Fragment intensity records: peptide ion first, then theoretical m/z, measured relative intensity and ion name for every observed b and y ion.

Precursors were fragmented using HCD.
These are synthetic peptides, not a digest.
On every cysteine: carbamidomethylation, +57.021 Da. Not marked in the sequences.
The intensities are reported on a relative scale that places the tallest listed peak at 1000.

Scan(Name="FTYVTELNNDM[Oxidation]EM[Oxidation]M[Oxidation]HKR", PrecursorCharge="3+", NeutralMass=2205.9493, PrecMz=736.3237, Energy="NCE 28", mz=np.array([175.119,249.123,303.214,412.187,440.273,505.714,511.255,587.308,620.249,677.271,733.813,798.334,848.858,898.392,979.924,1010.422,1030.448]), intensity=np.array([360,512,101,243,83,59,72,71,40,160,274,193,1000,431,519,66,53]), label=["y1","b2","y2","b3","y3","y7^2+","b4","y4","y9^2+","y10^2+","y11^2+","y12^2+","y13^2+","y14^2+","y15^2+","y7","y16^2+"])

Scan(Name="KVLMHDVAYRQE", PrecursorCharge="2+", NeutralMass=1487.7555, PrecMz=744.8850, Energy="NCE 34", mz=np.array([148.060,228.171,276.119,341.255,383.198,432.220,472.295,509.241,574.761,595.283,607.329,609.354,631.303,666.321,671.358,680.838,724.381,765.389,823.449,880.416,894.487,1017.475,1148.515,1261.599,1360.668]), intensity=np.array([79,98,44,182,18,127,131,684,143,171,89,107,268,422,40,167,110,785,30,943,50,1000,630,432,100]), label=["y1","b2","y2","b3","y6^2+","y3","b4","y8^2+","y9^2+","y4","b10^2+","b5","y10^2+","y5","b11^2+","y11^2+","b6","y6","b7","y7","b8","y8","y9","y10","y11"])

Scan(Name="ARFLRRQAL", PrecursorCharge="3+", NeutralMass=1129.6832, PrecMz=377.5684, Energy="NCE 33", mz=np.array([132.102,203.139,228.146,322.204,322.703,375.214,378.746,400.754,452.280,487.299,488.298,644.399]), intensity=np.array([510,139,316,123,191,361,196,795,1000,185,415,84]), label=["y1","y2","b2","y5^2+","b5^2+","b3","y6^2+","b6^2+","y7^2+","y4","b4","b5"])

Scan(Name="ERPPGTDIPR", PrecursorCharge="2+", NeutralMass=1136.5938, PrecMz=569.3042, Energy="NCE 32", mz=np.array([175.119,272.172,286.151,378.206,383.204,385.256,426.732,504.783,537.278,658.352,753.353,755.405,852.457,866.437,963.489]), intensity=np.array([178,129,558,45,8,872,411,557,12,43,956,119,1000,159,29]), label=["y1","y2","b2","y7^2+","b3","y3","y8^2+","y9^2+","b5","y6","b7","y7","y8","b8","b9"])

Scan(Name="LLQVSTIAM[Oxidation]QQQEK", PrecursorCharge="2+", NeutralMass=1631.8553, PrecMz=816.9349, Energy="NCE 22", mz=np.array([227.175,355.234,454.302,541.334,660.331,703.851,755.466,760.393,878.404,991.488,1092.535,1179.567,1278.636]), intensity=np.array([290,843,524,401,187,441,355,257,1000,539,895,836,539]), label=["b2","b3","b4","b5","y5","y12^2+","b7","y13^2+","y7","y8","y9","y10","y11"])

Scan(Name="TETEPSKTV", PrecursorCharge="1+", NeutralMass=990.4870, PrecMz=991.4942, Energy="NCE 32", mz=np.array([231.098,332.145,347.229,531.314,660.356,761.404,874.415]), intensity=np.array([166,72,147,1000,65,88,193]), label=["b2","b3","y3","y5","y6","y7","b8"])

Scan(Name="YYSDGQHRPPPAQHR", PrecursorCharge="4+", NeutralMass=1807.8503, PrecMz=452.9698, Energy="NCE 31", mz=np.array([175.119,312.178,327.134,353.193,401.720,427.562,440.236,465.904,479.770,494.915,511.274,548.300,608.326,640.840,698.353,705.379,741.869,802.432]), intensity=np.array([488,125,107,271,352,361,151,276,358,1000,305,957,591,987,706,179,737,596]), label=["y1","y2","b2","y6^2+","y7^2+","y11^3+","y3","y12^3+","y8^2+","y13^3+","y4","y9^2+","y5","y11^2+","y12^2+","y6","y13^2+","y7"])

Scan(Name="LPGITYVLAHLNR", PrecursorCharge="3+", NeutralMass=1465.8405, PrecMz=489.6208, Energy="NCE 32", mz=np.array([175.119,211.144,268.166,270.156,289.162,305.675,362.217,381.250,402.246,411.751,482.297,493.283,539.305,543.806,600.348,610.342,628.859,645.361,677.385,723.426,744.429,822.494,857.513,985.558,1065.609,1086.605,1199.690,1256.711]), intensity=np.array([89,128,344,338,152,143,193,30,420,215,18,255,784,731,260,954,897,45,384,1000,147,557,15,351,15,324,14,27]), label=["y1","b2","b3","y4^2+","y2","y5^2+","y6^2+","b4","y3","y7^2+","b5","y8^2+","y4","y9^2+","y10^2+","y5","y11^2+","b6","y12^2+","y6","b7","y7","b8","y8","b10","y9","y10","y11"])

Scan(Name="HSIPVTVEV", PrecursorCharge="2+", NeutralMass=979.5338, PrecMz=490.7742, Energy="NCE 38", mz=np.array([118.086,218.121,225.098,247.129,318.179,338.182,435.235,534.303,635.351,734.420]), intensity=np.array([292,79,651,46,32,1000,93,239,128,28]), label=["y1","b4^2+","b2","y2","b6^2+","b3","b4","b5","b6","b7"])

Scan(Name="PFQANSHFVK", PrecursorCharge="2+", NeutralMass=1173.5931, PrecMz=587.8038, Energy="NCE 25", mz=np.array([147.113,245.128,246.181,373.187,393.250,444.224,465.217,465.743,514.751,539.277,617.341,731.383,782.358,802.421,929.426,930.479,1028.495,1077.548]), intensity=np.array([225,528,156,348,76,67,216,279,188,399,148,207,52,542,157,1000,220,323]), label=["y1","b2","y2","b3","y3","b4","b8^2+","y8^2+","b9^2+","y9^2+","y5","y6","b7","y7","b8","y8","b9","y9"])